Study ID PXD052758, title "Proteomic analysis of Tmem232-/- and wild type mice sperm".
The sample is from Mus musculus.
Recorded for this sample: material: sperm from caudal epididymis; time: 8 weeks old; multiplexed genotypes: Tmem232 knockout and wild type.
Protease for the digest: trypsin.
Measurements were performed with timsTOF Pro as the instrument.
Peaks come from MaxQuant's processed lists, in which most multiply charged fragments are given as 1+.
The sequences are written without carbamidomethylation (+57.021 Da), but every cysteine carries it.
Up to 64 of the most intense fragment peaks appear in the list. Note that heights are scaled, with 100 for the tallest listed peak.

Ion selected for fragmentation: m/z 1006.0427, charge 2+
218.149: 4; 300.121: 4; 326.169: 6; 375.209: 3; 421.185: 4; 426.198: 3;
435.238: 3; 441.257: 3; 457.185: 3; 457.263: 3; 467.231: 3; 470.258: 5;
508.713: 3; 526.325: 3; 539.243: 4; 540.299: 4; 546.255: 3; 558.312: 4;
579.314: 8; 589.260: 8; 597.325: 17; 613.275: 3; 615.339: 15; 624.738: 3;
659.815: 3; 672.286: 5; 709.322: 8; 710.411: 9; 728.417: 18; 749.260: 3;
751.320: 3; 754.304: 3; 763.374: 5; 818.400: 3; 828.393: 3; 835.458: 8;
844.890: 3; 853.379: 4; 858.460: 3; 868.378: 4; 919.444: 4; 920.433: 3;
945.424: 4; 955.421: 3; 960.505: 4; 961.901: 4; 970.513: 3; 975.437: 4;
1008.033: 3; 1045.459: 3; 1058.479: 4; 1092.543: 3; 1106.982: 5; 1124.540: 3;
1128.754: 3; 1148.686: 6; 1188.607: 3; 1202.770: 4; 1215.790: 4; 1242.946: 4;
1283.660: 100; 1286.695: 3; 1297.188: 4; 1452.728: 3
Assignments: 818.400 (y8), 919.444 (y9 +T), 1283.660 (y13), 457.263 (b4), 558.312 (b5 +T), 615.339 (b6 +G), 728.417 (b7 +L), 326.169 (b3-H2O), 540.299 (b5-H2O), 597.325 (b6-H2O), 710.411 (b7-H2O)
Proposed peptides:
1. ELTITGLPPAVTVAEGDTAR - 90%
Mods: none
Theoretical neutral mass: 2010.0633 Da
Precursor error: +3.7 ppm
Matched intensity: 47%
Backbone bonds with an ion: 6 of 19
Protein: Papilin (Papln, Q9EPX2)
Species: Mus musculus
Precursor neutral mass: 2010.071 Da